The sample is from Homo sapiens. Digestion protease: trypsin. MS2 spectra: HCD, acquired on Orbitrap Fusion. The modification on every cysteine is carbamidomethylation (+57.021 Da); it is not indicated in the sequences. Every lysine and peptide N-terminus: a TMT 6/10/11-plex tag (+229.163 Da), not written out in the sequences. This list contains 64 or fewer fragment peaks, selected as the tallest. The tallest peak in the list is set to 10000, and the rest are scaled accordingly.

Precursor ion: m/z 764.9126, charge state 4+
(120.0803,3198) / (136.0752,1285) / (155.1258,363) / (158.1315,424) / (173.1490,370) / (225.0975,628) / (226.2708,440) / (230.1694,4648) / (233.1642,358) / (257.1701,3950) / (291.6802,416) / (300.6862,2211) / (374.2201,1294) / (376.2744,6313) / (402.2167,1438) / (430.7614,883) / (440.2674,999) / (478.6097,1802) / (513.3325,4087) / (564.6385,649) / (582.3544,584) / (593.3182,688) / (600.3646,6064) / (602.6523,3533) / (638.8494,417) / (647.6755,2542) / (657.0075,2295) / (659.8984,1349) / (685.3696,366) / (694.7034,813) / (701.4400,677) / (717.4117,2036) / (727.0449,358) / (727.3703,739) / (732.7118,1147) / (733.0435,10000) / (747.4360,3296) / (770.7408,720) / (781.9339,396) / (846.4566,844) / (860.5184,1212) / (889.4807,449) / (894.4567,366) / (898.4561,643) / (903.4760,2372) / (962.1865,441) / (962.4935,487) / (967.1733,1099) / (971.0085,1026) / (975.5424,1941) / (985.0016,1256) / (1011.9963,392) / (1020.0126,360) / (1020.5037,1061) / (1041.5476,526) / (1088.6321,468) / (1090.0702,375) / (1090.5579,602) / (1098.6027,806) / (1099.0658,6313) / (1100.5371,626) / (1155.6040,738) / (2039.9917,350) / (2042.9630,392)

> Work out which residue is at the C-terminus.
K, that is, lysine.

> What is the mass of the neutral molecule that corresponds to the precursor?
3055.621 Da; that is (m/z − 1.00728) times 4.

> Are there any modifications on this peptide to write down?
No.

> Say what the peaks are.
376.2744: y1+
513.3325: y2+
257.1701: y2++
600.3646: y3+
300.6862: y3++
747.4360: y4+
374.2201: y4++
860.5184: y5+
430.7614: y5++
975.5424: y6+
1088.6321: y7+
402.2167: b2+
659.8984: b6++
440.2674: b6+++
717.4117: b7++
478.6097: b7+++
781.9339: b8++
846.4566: b9++
564.6385: b9+++
903.4760: b10++
602.6523: b10+++
985.0016: b11++
657.0075: b11+++
1041.5476: b12++
694.7034: b12+++
1099.0658: b13++
733.0435: b13+++
1155.6040: b14++
770.7408: b14+++
894.4567: b17+++
582.3544: y3-H2O+
291.6802: y3-H2O++
1090.5579: b13-NH3++
225.0975: SH internal
120.0803: F immonium
136.0752: Y immonium
230.1694: intact tag

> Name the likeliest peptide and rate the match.
GDSKKDDEENYLDLFSHK
Assignment confidence: confident

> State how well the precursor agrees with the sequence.
The m/z calculates to 764.9141, so the error is -2.0 ppm.